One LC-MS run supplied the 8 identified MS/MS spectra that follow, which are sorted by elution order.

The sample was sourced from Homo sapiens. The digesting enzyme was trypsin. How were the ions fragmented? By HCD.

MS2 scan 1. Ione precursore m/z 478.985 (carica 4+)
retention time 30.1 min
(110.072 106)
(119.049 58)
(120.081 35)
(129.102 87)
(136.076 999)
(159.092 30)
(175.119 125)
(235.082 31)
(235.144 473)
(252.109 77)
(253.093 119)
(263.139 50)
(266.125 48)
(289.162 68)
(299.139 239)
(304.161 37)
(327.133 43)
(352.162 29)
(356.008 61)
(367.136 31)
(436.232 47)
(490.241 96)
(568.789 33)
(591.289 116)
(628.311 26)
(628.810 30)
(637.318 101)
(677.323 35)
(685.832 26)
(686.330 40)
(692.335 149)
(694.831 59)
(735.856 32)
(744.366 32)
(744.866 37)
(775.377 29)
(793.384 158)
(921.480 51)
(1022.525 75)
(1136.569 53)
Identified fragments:
- 136.076: imm(Y)
- 235.144: a2
- 299.139: YY-CO internal
- 793.384: y6
- 692.335: y5
- 175.119: y1
- 253.093: DH internal
- 591.289: y4
- 110.072: imm(H)
- 637.318: y10++
- 490.241: y3
- 252.109: HN internal
- 1022.525: y8
- 694.831: y11++
- 1136.569: y9
- 921.480: y7
- 263.139: b2
- 327.133: YY internal
- 686.330: y11-H2O++ M+1
- 304.161: y2
- 744.866: y12++ M+1
- 568.789: y9++
- 735.856: y12-NH3++
- 744.366: y12++
- 367.136: DHN internal
- 159.092: imm(W)
- 628.810: y10-NH3++
- 352.162: VDH internal
- 775.377: y6-H2O
- 628.311: y10-H2O++
- 685.832: y11-H2O++
Potential peptides:
1. VYYVDHNTKTTTWER 0.99

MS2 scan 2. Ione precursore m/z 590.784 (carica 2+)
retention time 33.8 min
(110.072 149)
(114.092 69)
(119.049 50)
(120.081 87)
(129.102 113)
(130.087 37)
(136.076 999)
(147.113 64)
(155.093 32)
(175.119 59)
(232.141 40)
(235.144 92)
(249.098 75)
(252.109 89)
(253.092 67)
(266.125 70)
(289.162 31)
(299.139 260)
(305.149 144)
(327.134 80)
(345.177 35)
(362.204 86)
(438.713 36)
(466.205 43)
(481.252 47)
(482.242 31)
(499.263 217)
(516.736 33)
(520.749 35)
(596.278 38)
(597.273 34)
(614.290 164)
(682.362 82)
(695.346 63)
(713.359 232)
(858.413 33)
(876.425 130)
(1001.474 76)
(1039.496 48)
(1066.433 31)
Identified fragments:
- 136.076: imm(Y)
- 299.139: YY-CO internal
- 713.359: y6
- 499.263: y4
- 614.290: y5
- 110.072: imm(H)
- 305.149: b2
- 876.425: y7
- 129.102: y1-H2O
- 252.109: HN internal
- 362.204: y3
- 327.134: YY internal
- 114.092: a1
- 253.092: DH internal
- 147.113: y1
- 695.346: y6-H2O
- 481.252: y4-H2O
- 466.205: VDHN internal
- 596.278: y5-H2O
- 130.087: y1-NH3
- 438.713: y7++
- 345.177: y3-NH3
- 858.413: y7-H2O
Potential peptides:
1. [+42.0106]-VYYVDHNTK 0.99

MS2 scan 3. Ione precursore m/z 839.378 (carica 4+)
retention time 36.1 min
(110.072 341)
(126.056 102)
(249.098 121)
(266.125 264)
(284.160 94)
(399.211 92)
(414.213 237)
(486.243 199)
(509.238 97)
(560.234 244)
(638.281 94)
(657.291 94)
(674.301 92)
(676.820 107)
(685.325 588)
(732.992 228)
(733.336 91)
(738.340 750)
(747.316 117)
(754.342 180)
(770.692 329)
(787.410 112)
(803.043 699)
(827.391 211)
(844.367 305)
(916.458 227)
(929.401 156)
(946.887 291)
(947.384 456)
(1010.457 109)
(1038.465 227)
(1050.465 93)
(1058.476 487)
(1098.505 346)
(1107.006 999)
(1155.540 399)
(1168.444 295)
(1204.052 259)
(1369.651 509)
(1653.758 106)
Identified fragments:
- 1107.006: y19++
- 738.340: y19+++
- 803.043: y21+++
- 685.325: y12++
- 1369.651: y12
- 1058.476: y18++
- 1155.540: y20++
- 1098.505: y19-NH3++
- 110.072: imm(H)
- 770.692: y20+++
- 1204.052: y21++
- 560.234: PPYSD internal
- 916.458: y8
- 827.391: y14++
- 486.243: y4
- 747.316: PYSDFH internal
- 787.410: y7
- 676.820: y12-NH3++
- 1653.758: y14
- 657.291: PPPYSD internal
- 284.160: b3-H2O
- 674.301: b7
- 399.211: y3
Potential peptides:
1. STLGDAEASDPPPPYSDFHPNNQESTLSHSR selected as M+1 0.90

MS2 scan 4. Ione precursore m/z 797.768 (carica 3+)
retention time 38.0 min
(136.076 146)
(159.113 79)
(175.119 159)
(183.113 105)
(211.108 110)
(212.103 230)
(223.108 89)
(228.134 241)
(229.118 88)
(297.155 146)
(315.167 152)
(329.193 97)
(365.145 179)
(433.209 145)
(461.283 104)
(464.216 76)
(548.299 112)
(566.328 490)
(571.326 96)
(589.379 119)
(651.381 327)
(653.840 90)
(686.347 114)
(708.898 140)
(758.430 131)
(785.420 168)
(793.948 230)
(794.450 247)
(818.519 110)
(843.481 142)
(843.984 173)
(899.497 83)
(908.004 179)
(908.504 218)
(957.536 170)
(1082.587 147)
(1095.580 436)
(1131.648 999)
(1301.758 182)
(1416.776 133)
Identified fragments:
- 1131.648: y10
- 566.328: y10++
- 651.381: y12++
- 794.450: y15++ M+1
- 228.134: b2
- 793.948: y15++
- 908.504: y17++ M+1
- 1301.758: y12
- 365.145: NSY internal
- 908.004: y17++
- 843.984: y16++ M+1
- 957.536: y18++
- 175.119: y1
- 315.167: b3
- 1082.587: y20++
- 136.076: imm(Y)
- 297.155: b3-H2O
- 843.481: y16++
- 708.898: y13++
- 1416.776: y13
- 758.430: y14++
- 589.379: y5
- 818.519: y7
- 211.108: b2-NH3
- 461.283: y4
- 229.118: VE internal
- 899.497: y17-NH3++
- 464.216: NSYV internal
Potential peptides:
1. INSYVEVAVDGLPSETKKTGKR 0.99

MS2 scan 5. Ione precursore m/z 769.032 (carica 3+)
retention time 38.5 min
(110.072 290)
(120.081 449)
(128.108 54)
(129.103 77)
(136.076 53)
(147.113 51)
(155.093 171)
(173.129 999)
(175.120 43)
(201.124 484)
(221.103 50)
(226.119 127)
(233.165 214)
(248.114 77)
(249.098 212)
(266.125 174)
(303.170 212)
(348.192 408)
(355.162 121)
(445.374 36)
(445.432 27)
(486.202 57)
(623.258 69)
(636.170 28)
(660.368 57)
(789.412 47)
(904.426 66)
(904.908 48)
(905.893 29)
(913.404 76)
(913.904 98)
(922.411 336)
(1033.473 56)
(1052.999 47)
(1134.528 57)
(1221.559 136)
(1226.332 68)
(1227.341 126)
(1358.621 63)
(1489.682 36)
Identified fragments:
- 173.129: a2
- 201.124: b2
- 120.081: imm(F)
- 348.192: b3
- 922.411: y16++
- 110.072: imm(H)
- 1221.559: y11
- 226.119: PQ internal
- 355.162: PQE internal
- 913.904: y16-NH3++
- 129.103: y1-H2O
- 913.404: y16-H2O++
- 623.258: PQEMH internal
- 1358.621: y12
- 660.368: y6
- 486.202: PQEM internal
- 1134.528: y10
- 1033.473: y9
- 147.113: y1
- 789.412: y7
Potential peptides:
1. SIFIPQEMHSTEDENQGTIK selected as M+1 0.90

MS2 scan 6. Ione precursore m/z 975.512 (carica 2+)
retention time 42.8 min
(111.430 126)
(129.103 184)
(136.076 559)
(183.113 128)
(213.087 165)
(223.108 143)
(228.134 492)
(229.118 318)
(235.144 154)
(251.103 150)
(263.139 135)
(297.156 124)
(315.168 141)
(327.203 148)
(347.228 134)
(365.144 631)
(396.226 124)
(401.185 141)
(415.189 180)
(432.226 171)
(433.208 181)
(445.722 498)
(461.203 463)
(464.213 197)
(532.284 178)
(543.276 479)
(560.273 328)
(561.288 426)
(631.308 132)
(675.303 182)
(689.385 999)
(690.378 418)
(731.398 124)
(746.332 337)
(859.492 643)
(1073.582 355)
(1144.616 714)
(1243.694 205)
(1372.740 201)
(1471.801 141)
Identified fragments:
- 689.385: y6
- 1144.616: y11
- 859.492: y8
- 365.144: NSY internal
- 136.076: imm(Y)
- 228.134: b2
- 543.276: PSETK internal
- 461.203: b4-NH3
- 1073.582: y10
- 560.273: b5-NH3
- 229.118: VE internal
- 1243.694: y12
- 1372.740: y13
- 464.213: NSYV internal
- 129.103: y1-H2O
- 235.144: YV-CO internal
- 251.103: SY internal
- 223.108: SY-CO internal
- 315.168: b3
- 1471.801: y14
- 263.139: YV internal
- 297.156: b3-H2O
Potential peptides:
1. INSYVEVAVDGLPSETKK selected as M+1 0.90

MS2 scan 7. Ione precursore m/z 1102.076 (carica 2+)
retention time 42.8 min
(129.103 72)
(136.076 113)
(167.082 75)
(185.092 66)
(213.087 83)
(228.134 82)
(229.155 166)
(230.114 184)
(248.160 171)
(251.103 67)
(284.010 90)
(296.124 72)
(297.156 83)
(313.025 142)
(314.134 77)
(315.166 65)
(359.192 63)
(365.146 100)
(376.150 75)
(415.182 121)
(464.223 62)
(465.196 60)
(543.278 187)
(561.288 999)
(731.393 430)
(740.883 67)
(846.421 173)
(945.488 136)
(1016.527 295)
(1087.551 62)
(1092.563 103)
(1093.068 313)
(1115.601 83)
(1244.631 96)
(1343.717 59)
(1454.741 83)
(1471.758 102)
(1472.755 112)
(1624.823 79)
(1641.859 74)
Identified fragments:
- 561.288: y5
- 731.393: y7
- 1093.068: precursor-NH3++
- 1016.527: y10
- 543.278: y5-H2O
- 846.421: y8
- 248.160: y2
- 945.488: y9
- 415.182: PSET internal
- 136.076: imm(Y)
- 1472.755: b13 M+1
- 1092.563: precursor-H2O++
- 1471.758: b13
- 365.146: NSY internal
- 1244.631: y12
- 1115.601: y11
- 297.156: INS-H2O internal
- 228.134: IN internal
- 1624.823: b15-NH3
- 314.134: PSE internal
- 167.082: PS-H2O internal
- 1641.859: b15
- 129.103: y1-H2O
- 296.124: PSE-H2O internal
- 251.103: SY internal
- 185.092: PS internal
- 315.166: INS internal
- 359.192: y3-H2O
- 1087.551: b9
- 1343.717: y13
Potential peptides:
1. QPRINSYVEVAVDGLPSETK selected as M+1 0.90

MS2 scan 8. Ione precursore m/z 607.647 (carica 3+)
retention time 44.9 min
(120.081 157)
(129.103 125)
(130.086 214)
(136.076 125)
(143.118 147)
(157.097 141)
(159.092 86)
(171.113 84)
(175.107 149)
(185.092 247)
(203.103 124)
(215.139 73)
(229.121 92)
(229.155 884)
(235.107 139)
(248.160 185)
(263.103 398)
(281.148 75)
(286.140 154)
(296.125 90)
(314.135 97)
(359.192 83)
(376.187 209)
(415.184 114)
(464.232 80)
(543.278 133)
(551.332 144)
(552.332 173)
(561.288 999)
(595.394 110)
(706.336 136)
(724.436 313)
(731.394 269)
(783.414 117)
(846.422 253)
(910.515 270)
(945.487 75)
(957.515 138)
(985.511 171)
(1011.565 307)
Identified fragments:
- 561.288: y5
- 731.394: y7
- 846.422: y8
- 130.086: y1-NH3
- 248.160: y2
- 286.140: AVD internal
- 706.336: b6
- 543.278: y5-H2O
- 136.076: imm(Y)
- 129.103: y1-H2O
- 415.184: PSET internal
- 314.135: PSE internal
- 296.125: PSE-H2O internal
- 359.192: y3-H2O
- 464.232: y4
- 945.487: y9
- 281.148: y5++
Potential peptides:
1. INSYVEVAVDGLPSETK 0.90